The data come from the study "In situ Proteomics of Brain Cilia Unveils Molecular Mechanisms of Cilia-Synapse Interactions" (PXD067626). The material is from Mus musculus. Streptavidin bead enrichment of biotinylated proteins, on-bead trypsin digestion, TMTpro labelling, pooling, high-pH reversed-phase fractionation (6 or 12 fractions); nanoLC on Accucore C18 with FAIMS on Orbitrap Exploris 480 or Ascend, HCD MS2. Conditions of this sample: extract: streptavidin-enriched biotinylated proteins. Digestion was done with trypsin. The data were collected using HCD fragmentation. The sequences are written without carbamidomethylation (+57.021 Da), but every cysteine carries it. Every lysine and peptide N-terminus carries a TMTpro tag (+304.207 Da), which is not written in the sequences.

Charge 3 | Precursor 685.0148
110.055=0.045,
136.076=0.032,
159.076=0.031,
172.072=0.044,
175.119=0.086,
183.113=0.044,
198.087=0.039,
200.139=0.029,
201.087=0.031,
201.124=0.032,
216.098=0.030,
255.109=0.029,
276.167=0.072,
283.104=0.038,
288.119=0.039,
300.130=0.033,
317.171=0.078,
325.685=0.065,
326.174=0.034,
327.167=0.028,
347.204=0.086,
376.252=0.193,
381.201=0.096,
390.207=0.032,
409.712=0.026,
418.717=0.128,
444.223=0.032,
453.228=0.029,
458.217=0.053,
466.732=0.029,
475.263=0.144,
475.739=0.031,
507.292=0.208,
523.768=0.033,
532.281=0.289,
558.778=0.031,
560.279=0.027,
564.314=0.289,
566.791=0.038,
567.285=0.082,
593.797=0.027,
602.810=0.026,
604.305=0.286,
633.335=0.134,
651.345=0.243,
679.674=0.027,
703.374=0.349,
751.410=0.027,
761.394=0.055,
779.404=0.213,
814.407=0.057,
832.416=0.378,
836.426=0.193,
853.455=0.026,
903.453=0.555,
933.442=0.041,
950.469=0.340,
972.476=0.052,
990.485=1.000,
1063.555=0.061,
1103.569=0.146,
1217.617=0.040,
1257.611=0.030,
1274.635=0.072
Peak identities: [(175.119, "y1"), (276.167, "y2"), (347.204, "y3"), (475.263, "y4"), (604.305, "y5"), (703.374, "y6"), (832.416, "y7"), (903.453, "y8"), (990.485, "y9"), (1103.569, "y10"), (1217.617, "y11"), (1274.635, "y12"), (376.252, "b1"), (507.292, "b2"), (564.314, "b3"), (651.345, "b4"), (779.404, "b5"), (836.426, "b6"), (950.469, "b7"), (1063.555, "b8"), (814.407, "y7-H2O"), (972.476, "y9-H2O"), (1257.611, "y12-NH3"), (633.335, "b4-H2O"), (761.394, "b5-H2O"), (933.442, "b7-NH3"), (751.410, "a5"), (159.076, "internal-SA"), (172.072, "internal-GN"), (183.113, "internal-LS-H2O"), (198.087, "internal-SQ-H2O"), (201.087, "internal-AE"), (201.124, "internal-LS"), (216.098, "internal-SQ"), (288.119, "internal-SAE"), (300.130, "internal-QGN")]
Suggested sequence: AMGSQGNLSAEVEQATR
P(correct): 0.99
Close rivals: -
PTMs: only the fixed ones
Chemical formula: C77[13C]7H142N24[15N]2O31S
Mass error: -0.2 ppm
Explained intensity: 80%
Bond coverage: 16 of 16
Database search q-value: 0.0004
Protein: V-type proton ATPase subunit G 2 (Atp6v1g2, Q9WTT4)
Position in protein: 62-78
Species: Mus musculus
Termini: one end was not made by the enzyme
Residues the ladder does not order: none